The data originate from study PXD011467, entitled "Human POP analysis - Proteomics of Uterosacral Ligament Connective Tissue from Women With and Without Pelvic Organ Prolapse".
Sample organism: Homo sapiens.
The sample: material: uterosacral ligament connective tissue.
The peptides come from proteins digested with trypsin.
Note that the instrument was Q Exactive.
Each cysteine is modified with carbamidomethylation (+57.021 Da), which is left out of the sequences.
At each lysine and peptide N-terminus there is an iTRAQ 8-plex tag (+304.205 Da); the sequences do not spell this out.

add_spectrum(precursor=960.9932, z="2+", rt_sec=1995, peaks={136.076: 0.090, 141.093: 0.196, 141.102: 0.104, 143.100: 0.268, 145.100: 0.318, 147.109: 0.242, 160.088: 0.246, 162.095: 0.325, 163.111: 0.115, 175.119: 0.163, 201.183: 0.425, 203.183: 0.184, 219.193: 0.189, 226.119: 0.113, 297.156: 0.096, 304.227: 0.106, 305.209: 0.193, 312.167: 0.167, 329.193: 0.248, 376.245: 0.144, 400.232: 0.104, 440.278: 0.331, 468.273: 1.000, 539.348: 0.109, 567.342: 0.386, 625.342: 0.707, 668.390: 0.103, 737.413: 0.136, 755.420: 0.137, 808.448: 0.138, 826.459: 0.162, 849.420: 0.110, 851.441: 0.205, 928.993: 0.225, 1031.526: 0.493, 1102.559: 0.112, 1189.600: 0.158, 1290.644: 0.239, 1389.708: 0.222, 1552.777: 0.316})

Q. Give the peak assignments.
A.
imm(Y) 136.076
y1 175.119
PQ internal 226.119
PQA internal 297.156
y3-NH3 312.167
y3 329.193
y4 400.232
a1 440.278
b1 468.273
a2 539.348
b2 567.342
y6 625.342
b3 668.390
b4-H2O 737.413
b4 755.420
b5-H2O 808.448
b5 826.459
y8 851.441
precursor-CH4SO²⁺ 928.993
y10-CH4SO 1031.526
y11-CH4SO 1102.559
y12-CH4SO 1189.600
y13-CH4SO 1290.644
y14-CH4SO 1389.708

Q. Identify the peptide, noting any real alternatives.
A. YVTSAPM[+15.9949]PEPQAPGR
Match confidence: almost certain, 99%

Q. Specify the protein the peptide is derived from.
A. Immunoglobulin heavy constant mu (IGHM, P01871), residues 377 to 391; the same sequence is also encoded elsewhere (other genes: 1).